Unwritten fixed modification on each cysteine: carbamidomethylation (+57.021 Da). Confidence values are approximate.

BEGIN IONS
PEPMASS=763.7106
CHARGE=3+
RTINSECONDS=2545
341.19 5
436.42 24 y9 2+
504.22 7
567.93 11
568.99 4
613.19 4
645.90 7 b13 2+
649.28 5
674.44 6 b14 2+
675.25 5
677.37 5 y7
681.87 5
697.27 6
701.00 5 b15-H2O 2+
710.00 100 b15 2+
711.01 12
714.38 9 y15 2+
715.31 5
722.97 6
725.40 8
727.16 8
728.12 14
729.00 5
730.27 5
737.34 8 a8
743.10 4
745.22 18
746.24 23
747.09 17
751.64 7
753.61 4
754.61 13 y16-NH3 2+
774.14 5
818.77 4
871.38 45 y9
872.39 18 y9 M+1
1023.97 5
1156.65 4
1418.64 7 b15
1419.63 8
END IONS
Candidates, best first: {"HPPAAYGAPPPAYGAPPPAYGGGR": "very likely"}
Calculated monoisotopic mass: 2288.1127 Da
Explained intensity: 53%
Bond coverage: 5 of 23
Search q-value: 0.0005
Order not shown by the fragments: H1-P9, P10-Y13, P18-R24

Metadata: Protein digestion was performed with trypsin. These are CID spectra. Low-resolution MS/MS; allow 0.5 m/z on fragment masses.